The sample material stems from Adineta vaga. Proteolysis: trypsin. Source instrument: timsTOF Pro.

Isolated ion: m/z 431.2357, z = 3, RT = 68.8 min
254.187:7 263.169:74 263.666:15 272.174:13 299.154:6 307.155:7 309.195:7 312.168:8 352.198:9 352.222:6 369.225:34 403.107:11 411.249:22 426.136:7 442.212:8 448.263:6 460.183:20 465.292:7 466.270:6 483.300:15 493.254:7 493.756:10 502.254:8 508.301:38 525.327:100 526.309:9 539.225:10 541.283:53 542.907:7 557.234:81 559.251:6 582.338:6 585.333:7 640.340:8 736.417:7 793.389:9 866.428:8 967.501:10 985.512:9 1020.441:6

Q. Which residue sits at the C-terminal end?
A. It is arginine (R).

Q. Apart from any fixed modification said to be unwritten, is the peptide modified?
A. No, none to report.

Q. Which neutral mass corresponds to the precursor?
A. 1290.685 Da, obtained as 3 × (m/z − 1.00728).

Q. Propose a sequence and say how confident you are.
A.
1) PLPTGWDPRPR - high, 99%

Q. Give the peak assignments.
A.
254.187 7 unknown
263.169 74 y4++
263.666 15 unknown
272.174 13 y2+
299.154 6 unknown
307.155 7 unknown
309.195 7 unknown
312.168 8 y5-NH3++
352.198 9 unknown
352.222 6 unknown
369.225 34 unknown
403.107 11 unknown
411.249 22 y3-NH3+
426.136 7 unknown
442.212 8 internal PTGW
448.263 6 b5-H2O+
460.183 20 internal TGWD
465.292 7 unknown
466.270 6 b5+
483.300 15 unknown
493.254 7 unknown
493.756 10 unknown
502.254 8 b9-NH3++
508.301 38 y4-NH3+
525.327 100 y4+
526.309 9 unknown
539.225 10 unknown
541.283 53 y9++
542.907 7 unknown
557.234 81 unknown
559.251 6 unknown
582.338 6 unknown
585.333 7 unknown
640.340 8 unknown
736.417 7 unknown
793.389 9 unknown
866.428 8 y7-NH3+
967.501 10 unknown
985.512 9 unknown
1020.441 6 unknown

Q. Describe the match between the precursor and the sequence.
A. Computed m/z 431.2350, giving +1.5 ppm error.

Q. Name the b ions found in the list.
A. b5.